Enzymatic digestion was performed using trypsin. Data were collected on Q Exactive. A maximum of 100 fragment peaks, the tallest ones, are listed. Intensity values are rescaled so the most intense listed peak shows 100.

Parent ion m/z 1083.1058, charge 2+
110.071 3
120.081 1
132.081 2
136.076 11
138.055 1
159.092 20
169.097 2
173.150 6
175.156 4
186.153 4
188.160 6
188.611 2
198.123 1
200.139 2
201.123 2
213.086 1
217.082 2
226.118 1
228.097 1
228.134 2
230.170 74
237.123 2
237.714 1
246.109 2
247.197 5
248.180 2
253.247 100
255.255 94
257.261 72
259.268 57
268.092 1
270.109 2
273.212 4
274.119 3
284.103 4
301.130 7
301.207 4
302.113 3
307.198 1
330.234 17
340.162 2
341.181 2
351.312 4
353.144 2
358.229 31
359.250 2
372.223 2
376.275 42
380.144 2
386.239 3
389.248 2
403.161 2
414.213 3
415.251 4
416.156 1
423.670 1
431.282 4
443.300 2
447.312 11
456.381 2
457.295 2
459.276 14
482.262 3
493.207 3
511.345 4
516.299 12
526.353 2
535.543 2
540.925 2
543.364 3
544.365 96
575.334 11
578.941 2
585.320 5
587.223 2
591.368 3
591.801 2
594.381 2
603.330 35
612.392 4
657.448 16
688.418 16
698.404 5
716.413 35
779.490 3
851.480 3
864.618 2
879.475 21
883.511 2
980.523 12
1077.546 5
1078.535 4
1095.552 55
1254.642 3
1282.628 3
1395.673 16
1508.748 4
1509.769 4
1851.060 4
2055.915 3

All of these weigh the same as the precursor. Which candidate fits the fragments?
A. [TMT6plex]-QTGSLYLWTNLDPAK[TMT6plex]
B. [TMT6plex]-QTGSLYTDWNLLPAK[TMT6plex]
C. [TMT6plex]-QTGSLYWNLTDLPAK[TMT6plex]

Chosen: B ([TMT6plex]-QTGSLYTDWNLLPAK[TMT6plex]).

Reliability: 0.99
Assigned peaks: Imm-Y = 136.076, Imm-W = 159.092, int. PA = 169.097, int. NL-CO = 200.139, int. SL = 201.123, int. TD = 217.082, int. TGS-H2O = 228.097, int. NL = 228.134, cleaved tag = 230.170, int. TGS = 246.109, int. DW-CO = 274.119, int. WN = 301.130, int. DW = 302.113, a1+ = 330.234, b1+ = 358.229, y1-NH3+ = 359.250, y1+ = 376.275, int. YTD = 380.144, int. TDW = 403.161, int. WNL = 414.213, int. DWN = 416.156, a2+ = 431.282, y2+ = 447.312, b2+ = 459.276, b3+ = 516.299, y3-H2O+ = 526.353, y3+ = 544.365, a4+ = 575.334, b4-H2O+ = 585.320, b4+ = 603.330, y4+ = 657.448, a5+ = 688.418, b5-H2O+ = 698.404, b5+ = 716.413, a6+ = 851.480, b6+ = 879.475, b7+ = 980.523, b8-H2O+ = 1077.546, b8+ = 1095.552, b10+ = 1395.673, b11+ = 1508.748